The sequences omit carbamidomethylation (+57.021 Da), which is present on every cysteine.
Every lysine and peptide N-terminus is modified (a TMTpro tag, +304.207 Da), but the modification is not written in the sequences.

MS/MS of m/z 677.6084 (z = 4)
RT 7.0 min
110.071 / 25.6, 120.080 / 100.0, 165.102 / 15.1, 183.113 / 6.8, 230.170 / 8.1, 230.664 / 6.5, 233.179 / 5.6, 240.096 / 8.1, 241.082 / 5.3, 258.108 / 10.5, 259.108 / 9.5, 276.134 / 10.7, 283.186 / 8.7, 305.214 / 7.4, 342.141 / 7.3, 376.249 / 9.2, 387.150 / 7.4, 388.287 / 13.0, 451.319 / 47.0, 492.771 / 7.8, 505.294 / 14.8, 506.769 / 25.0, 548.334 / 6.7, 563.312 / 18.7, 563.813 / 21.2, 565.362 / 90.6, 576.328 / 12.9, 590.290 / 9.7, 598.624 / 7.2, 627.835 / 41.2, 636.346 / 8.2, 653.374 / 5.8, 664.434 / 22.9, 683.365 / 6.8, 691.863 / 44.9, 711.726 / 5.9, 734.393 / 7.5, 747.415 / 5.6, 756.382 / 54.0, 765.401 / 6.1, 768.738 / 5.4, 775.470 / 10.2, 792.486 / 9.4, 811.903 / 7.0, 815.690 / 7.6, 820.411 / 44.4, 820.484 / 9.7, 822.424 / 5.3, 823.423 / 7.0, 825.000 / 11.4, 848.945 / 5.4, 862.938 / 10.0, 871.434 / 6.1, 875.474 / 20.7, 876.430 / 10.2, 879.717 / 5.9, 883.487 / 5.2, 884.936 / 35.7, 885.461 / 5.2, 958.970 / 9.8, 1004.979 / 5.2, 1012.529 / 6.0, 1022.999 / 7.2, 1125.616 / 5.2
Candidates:
- AELEQHLEQEQEFQVNK	almost certain
Precursor error: -2.4 ppm
Matched intensity: 74%
Bond coverage: 15 of 16
Observed mass: 2706.404 Da
Order taken from the database: L3-E4
Peak annotations:
110.071 / 25.6 <imm H>, 120.080 / 100.0 <imm F>, 165.102 / 15.1 <none>, 183.113 / 6.8 <none>, 230.170 / 8.1 <none>, 230.664 / 6.5 <none>, 233.179 / 5.6 <none>, 240.096 / 8.1 <int(EQ-H2O)>, 241.082 / 5.3 <none>, 258.108 / 10.5 <int(EQ)>, 259.108 / 9.5 <none>, 276.134 / 10.7 <int(FQ)>, 283.186 / 8.7 <y2^2+>, 305.214 / 7.4 <cleaved tag>, 342.141 / 7.3 <none>, 376.249 / 9.2 <b1>, 387.150 / 7.4 <int(EQE)>, 388.287 / 13.0 <none>, 451.319 / 47.0 <y1>, 492.771 / 7.8 <none>, 505.294 / 14.8 <b2>, 506.769 / 25.0 <b6^2+>, 548.334 / 6.7 <y2-NH3>, 563.312 / 18.7 <b7^2+>, 563.813 / 21.2 <b7^2+ iso1>, 565.362 / 90.6 <y2>, 576.328 / 12.9 <none>, 590.290 / 9.7 <none>, 598.624 / 7.2 <none>, 627.835 / 41.2 <b8^2+>, 636.346 / 8.2 <none>, 653.374 / 5.8 <none>, 664.434 / 22.9 <y3>, 683.365 / 6.8 <none>, 691.863 / 44.9 <b9^2+>, 711.726 / 5.9 <none>, 734.393 / 7.5 <none>, 747.415 / 5.6 <b4>, 756.382 / 54.0 <b10^2+>, 765.401 / 6.1 <none>, 768.738 / 5.4 <none>, 775.470 / 10.2 <y4-NH3>, 792.486 / 9.4 <y4>, 811.903 / 7.0 <b11-NH3^2+>, 815.690 / 7.6 <none>, 820.411 / 44.4 <b11^2+>, 820.484 / 9.7 <none>, 822.424 / 5.3 <none>, 823.423 / 7.0 <none>, 825.000 / 11.4 <none>, 848.945 / 5.4 <none>, 862.938 / 10.0 <none>, 871.434 / 6.1 <none>, 875.474 / 20.7 <b5>, 876.430 / 10.2 <b12-NH3^2+>, 879.717 / 5.9 <none>, 883.487 / 5.2 <none>, 884.936 / 35.7 <b12^2+>, 885.461 / 5.2 <none>, 958.970 / 9.8 <none>, 1004.979 / 5.2 <none>, 1012.529 / 6.0 <b6>, 1022.999 / 7.2 <none>, 1125.616 / 5.2 <b7>

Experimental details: Organism: Homo sapiens. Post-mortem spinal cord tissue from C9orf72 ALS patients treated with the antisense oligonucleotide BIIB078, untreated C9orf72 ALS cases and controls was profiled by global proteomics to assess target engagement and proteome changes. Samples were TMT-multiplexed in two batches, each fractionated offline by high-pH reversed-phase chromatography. Experimental condition: run type: fraction series; material: spinal cord tissue; extract: high-pH reversed-phase peptide fraction; fraction: 49. Protein cleavage by trypsin. Spectra were acquired by HCD fragmentation; the instrument was Orbitrap Astral.